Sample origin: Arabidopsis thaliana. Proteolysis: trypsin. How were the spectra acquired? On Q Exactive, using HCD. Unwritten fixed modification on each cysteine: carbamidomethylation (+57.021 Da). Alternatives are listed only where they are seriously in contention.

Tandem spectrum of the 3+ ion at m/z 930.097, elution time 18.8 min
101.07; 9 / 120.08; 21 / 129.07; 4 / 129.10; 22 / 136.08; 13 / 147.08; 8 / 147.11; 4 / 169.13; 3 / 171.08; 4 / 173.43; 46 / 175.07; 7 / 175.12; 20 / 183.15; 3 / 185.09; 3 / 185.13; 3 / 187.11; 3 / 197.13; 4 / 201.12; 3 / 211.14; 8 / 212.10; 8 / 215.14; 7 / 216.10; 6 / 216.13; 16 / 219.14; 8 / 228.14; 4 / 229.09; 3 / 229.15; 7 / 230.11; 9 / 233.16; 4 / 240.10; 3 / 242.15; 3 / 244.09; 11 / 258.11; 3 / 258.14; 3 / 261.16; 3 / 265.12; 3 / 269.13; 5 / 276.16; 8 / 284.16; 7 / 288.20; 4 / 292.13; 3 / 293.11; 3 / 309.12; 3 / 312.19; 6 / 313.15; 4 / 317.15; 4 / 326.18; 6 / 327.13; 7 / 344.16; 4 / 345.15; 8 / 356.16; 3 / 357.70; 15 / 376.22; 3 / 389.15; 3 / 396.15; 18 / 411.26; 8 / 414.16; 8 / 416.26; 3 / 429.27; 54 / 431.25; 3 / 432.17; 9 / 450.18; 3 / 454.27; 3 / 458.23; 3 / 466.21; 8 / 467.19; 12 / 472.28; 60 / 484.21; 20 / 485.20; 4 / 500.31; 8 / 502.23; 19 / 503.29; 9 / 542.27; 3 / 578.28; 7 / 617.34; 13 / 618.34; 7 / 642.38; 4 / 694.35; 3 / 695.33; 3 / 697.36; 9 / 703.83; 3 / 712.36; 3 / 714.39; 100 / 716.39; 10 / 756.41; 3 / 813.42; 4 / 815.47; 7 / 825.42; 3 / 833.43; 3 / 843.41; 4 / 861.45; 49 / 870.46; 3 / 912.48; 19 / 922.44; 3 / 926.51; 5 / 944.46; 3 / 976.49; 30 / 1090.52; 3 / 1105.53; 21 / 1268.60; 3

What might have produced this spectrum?
SSSTSKPSVTQSDNNYEDFPNSQIR, probability 0.99

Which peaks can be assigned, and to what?
Imm-Q 101.07, Imm-F 120.08, Imm-Y 136.08, a2 147.08, b2 175.07, y1 175.12, b3-H2O 244.09, internal-PSV 284.16, y2 288.20, internal-TQS 317.15, b4-H2O 345.15, y6(2+) 357.70, y3 416.26, b5-H2O 432.17, b5 450.18, y4 503.29, b6 578.28, y5 617.34, y6-NH3 697.36, b14(2+) 703.83, y6 714.39, b9-H2O 843.41, y7 861.45, b10-H2O 944.46, y8 976.49, b11 1090.52, y9 1105.53, y10 1268.60